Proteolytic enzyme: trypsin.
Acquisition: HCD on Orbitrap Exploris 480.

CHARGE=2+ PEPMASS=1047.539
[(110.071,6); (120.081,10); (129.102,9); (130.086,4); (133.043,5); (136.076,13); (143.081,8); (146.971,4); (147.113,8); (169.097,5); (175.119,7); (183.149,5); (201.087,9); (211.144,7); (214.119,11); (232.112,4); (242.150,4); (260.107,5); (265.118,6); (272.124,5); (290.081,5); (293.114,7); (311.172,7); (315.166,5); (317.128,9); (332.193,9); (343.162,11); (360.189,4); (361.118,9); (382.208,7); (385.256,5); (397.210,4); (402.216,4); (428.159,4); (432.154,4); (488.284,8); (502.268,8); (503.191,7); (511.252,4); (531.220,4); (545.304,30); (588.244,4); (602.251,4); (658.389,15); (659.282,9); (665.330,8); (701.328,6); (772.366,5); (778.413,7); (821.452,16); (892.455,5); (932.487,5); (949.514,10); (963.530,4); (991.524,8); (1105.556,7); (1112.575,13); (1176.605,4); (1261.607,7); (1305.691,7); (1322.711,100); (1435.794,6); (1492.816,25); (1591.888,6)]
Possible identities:
  AAAEC(cam)VGLPLYQYLGGVNAK: firm
PTMs: carbamidomethylation on C5
Formula: C94H148N24O28S
Explained intensity: 76%
Measured neutral mass: 2093.063 Da
Fragment matches: 129.102 is y1-H2O, 130.086 is y1-NH3, 133.043 is imm. C(cam), 136.076 is imm. Y, 143.081 is b2, 147.113 is y1, 183.149 is internal-LP-CO, 201.087 is internal-AE, 211.144 is internal-LP, 214.119 is b3, 232.112 is internal-C(cam)V-CO, 260.107 is internal-C(cam)V, 272.124 is internal-AAE, 290.081 is internal-EC(cam), 315.166 is y3-NH3, 317.128 is internal-C(cam)VG, 332.193 is y3, 343.162 is b4, 361.118 is internal-AEC(cam), 432.154 is internal-AAEC(cam), 488.284 is y5, 502.268 is internal-PLYQ, 503.191 is b5, 545.304 is y6, 658.389 is y7, 659.282 is b7, 665.330 is internal-PLYQY, 772.366 is b8, 778.413 is internal-PLYQYL, 821.452 is y8, 932.487 is y9-NH3, 949.514 is y9, 1112.575 is y10, 1305.691 is y12-NH3, 1322.711 is y12, 1435.794 is y13, 1492.816 is y14, 1591.888 is y15